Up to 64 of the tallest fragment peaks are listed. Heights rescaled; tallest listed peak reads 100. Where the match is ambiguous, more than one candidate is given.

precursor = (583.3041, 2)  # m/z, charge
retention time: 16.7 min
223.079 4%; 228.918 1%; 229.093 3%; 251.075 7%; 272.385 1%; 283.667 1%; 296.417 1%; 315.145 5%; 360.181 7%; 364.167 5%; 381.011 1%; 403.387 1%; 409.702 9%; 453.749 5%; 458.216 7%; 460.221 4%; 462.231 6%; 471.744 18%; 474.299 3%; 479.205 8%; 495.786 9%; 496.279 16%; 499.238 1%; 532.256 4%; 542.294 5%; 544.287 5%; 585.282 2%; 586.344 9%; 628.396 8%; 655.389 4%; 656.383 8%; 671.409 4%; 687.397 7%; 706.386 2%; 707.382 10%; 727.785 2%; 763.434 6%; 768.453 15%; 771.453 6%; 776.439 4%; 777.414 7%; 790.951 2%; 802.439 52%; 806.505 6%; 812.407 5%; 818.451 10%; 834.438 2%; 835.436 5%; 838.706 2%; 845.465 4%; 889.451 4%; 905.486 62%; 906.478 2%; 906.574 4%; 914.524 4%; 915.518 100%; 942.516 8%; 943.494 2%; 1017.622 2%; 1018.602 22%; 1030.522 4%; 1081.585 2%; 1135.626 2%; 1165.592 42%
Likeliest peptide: SYLDKVQALE
Match confidence: near certain
PTMs: none | Precursor mass error: -7.7 ppm | Matched intensity: 40% | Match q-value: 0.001 | From protein: Keratin, type I cytoskeletal 9 (KRT9, P35527) | Residues: 166-175 | Organism: Homo sapiens | Residues whose order the peaks leave open: S1-Y2, K5-V6, L9-E10
Assignments:
223.079 4% (none); 228.918 1% (none); 229.093 3% (none); 251.075 7% (none); 272.385 1% (none); 283.667 1% (none); 296.417 1% (none); 315.145 5% (none); 360.181 7% (none); 364.167 5% (none); 381.011 1% (none); 403.387 1% (none); 409.702 9% (none); 453.749 5% (none); 458.216 7% (none); 460.221 4% (none); 462.231 6% (none); 471.744 18% (none); 474.299 3% (none); 479.205 8% (b4); 495.786 9% (none); 496.279 16% (none); 499.238 1% (none); 532.256 4% (none); 542.294 5% (none); 544.287 5% (none); 585.282 2% (none); 586.344 9% (none); 628.396 8% (none); 655.389 4% (none); 656.383 8% (none); 671.409 4% (none); 687.397 7% (y6); 706.386 2% (b6); 707.382 10% (none); 727.785 2% (none); 763.434 6% (none); 768.453 15% (none); 771.453 6% (none); 776.439 4% (none); 777.414 7% (none); 790.951 2% (none); 802.439 52% (y7); 806.505 6% (none); 812.407 5% (none); 818.451 10% (none); 834.438 2% (b7); 835.436 5% (none); 838.706 2% (none); 845.465 4% (none); 889.451 4% (none); 905.486 62% (b8); 906.478 2% (none); 906.574 4% (none); 914.524 4% (none); 915.518 100% (y8); 942.516 8% (none); 943.494 2% (none); 1017.622 2% (none); 1018.602 22% (none); 1030.522 4% (none); 1081.585 2% (none); 1135.626 2% (none); 1165.592 42% (none)

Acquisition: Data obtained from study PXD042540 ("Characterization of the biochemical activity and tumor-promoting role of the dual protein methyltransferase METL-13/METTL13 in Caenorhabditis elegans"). The biological source of the sample is Caenorhabditis elegans. enzyme=Glu-C.